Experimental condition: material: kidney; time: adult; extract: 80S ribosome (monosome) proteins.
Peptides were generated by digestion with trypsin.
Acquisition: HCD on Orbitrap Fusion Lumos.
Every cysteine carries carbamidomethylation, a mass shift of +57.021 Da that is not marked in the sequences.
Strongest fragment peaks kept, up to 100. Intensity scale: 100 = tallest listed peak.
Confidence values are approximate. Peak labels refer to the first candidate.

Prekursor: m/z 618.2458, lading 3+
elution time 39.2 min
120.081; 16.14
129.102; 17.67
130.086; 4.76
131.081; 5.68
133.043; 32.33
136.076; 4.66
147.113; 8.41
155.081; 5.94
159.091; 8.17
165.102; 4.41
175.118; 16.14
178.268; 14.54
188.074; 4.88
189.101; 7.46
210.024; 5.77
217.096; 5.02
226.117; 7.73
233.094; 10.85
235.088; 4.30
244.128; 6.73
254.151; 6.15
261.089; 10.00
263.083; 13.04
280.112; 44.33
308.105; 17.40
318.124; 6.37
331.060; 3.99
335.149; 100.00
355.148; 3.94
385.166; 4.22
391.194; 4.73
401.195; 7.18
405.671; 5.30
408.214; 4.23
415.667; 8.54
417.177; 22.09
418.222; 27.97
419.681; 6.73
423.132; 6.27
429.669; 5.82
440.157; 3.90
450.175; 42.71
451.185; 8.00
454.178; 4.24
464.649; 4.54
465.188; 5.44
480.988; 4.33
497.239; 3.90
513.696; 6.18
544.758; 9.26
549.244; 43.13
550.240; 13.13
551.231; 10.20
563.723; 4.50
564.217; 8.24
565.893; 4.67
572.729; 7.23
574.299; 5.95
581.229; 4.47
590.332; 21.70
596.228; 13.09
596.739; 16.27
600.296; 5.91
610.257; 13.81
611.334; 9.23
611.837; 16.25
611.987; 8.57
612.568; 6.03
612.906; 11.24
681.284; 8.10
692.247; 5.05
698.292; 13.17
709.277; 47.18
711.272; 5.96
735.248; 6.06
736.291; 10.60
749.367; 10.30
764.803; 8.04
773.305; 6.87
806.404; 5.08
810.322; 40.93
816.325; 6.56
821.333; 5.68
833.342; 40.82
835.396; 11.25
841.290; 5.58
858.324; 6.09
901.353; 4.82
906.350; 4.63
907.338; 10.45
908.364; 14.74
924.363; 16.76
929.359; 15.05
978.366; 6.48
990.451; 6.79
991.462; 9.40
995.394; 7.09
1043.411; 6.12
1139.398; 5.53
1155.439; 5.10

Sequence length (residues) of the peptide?
14 residues long.

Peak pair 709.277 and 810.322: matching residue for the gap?
Gap 101.045: threonine (T), residue mass 101.048.

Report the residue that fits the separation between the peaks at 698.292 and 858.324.
Gap: 160.032 | Match: cysteine (C) with carbamidomethylation | Residue mass: 160.031

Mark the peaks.
175.118 [y1 +R], 335.149 [y2 +C], 450.175 [y3 +D], 549.244 [y4 +V], 709.277 [y5 +C], 355.148 [y5++], 810.322 [y6 +T], 405.671 [y6++], 924.363 [y7 +N], 995.394 [y8 +A], 1155.439 [y9 +C], 773.305 [y12++ +DKF], 308.105 [b2 +CF], 423.132 [b3 +D], 551.231 [b4 +K], 698.292 [b5 +F], 858.324 [b6 +C], 429.669 [b6++], 929.359 [b7 +A], 465.188 [b7++], 1043.411 [b8 +N], 572.729 [b9++ +T], 318.124 [y2-NH3], 692.247 [y5-NH3], 906.350 [y7-H2O], 907.338 [y7-NH3], 454.178 [y7-NH3++], 978.366 [y8-NH3], 764.803 [y12-NH3++], 841.290 [b6-NH3], 513.696 [b8-NH3++], 563.723 [b9-H2O++], 564.217 [b9-NH3++], 133.043 [a1], 280.112 [a2], 612.568 [precursor-NH3+++], 244.128 [internal-DK], 391.194 [internal-FDK], 120.081 [immonium F], 612.906 [precursor-NH3+++ isotope]

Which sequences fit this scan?
CFDKFCANTCVDCR
Match confidence: secure, 99%
Not ruled out: nothing close

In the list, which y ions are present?
y1, y2, y3, y4, y5, y6, y7, y8, y9 and y12.

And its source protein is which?
Four and a half LIM domains protein 1 (Fhl1, P97447), residues 31 to 44.